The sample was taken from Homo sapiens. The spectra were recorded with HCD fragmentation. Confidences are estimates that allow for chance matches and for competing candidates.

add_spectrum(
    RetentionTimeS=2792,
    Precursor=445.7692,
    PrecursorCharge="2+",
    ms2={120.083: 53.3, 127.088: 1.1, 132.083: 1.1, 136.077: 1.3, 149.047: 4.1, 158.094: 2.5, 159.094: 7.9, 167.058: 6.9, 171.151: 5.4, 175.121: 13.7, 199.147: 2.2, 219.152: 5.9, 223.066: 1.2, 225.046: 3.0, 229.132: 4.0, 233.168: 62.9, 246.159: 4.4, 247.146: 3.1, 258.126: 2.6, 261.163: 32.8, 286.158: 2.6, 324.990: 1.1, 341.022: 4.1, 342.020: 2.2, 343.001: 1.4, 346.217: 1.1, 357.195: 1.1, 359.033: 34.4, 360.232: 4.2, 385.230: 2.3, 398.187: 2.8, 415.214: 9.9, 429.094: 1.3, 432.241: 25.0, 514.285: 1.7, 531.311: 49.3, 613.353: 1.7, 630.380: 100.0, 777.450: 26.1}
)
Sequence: LFVVWAR
Confidence: near certain, 99%
PTMs: none
Formula: C45H67N11O8
Theoretical neutral mass: 889.5174 Da
Cleavages seen: 6 of 6
Source protein: Glutaryl-CoA dehydrogenase, mitochondrial (GCDH, Q92947)
Position in protein: 221-227
Taxon: Homo sapiens
Measured neutral mass: 889.524 Da
Assignments: Imm-F (120.083), y1-NH3+ (158.094), Imm-W (159.094), internal VV-CO (171.151), y1+ (175.121), internal VV (199.147), internal FV-CO (219.152), y2-NH3+ (229.132), a2+ (233.168), y2+ (246.159), internal FV (247.146), internal WA (258.126), b2+ (261.163), internal VW (286.158), internal FVV (346.217), internal VWA (357.195), b3+ (360.232), internal VVW (385.230), y3-NH3+ (415.214), y3+ (432.241), y4-NH3+ (514.285), y4+ (531.311), y5-NH3+ (613.353), y5+ (630.380), y6+ (777.450)